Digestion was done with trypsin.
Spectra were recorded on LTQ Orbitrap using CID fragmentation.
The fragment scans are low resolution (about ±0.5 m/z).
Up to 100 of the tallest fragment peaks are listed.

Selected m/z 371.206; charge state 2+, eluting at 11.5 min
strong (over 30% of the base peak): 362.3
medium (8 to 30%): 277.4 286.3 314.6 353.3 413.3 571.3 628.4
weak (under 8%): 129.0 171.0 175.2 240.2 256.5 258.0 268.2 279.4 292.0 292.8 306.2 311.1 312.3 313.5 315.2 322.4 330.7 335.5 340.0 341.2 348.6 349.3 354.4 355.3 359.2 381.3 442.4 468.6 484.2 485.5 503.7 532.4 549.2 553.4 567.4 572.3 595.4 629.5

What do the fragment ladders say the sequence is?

A neutral mass of 740.397 Da follows from the precursor at m/z 371.206 with charge 2+.

Starting from water plus a proton (19.018), the y series reads from the C-terminus:
y1 175.2: +156.2 = R
y2 312.3: +137.1 = H
y3 413.3: +101.0 = T
y4 484.2: +70.9 = A
y5 571.3: +87.1 = S
y6 628.4: +57.1 = G
From the last y ion to the intact peptide (MH+): 113.0 = L/I

The b series is read from the N-terminus and starts from a proton (1.007):
b2 171.0: +170.0 = tentatively A + V, or G + L/I, order unknown
b3 258.0: +87.0 = S
b? 567.4: +309.4 = an unresolved gap
From the last b ion up to MH+ less water: 156.0 = R

matched_peptide = IGSATHR; calculated_mass = 740.393 Da. Note that the steps do not separate L from I.

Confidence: near certain
What each peak is: parent-H2O++ 362.3 | y5-H2O++ 277.4 | y5++ 286.3 | y6++ 314.6 | y6 628.4 | y5 571.3 | y3 413.3 | y6 iso1 629.5 | y4 484.2 | y2 312.3 | b2 171.0 | y1 175.2 | b3 258.0 | y5-H2O 553.4 | b6 567.4 | b6-H2O 549.2 | y5 iso1 572.3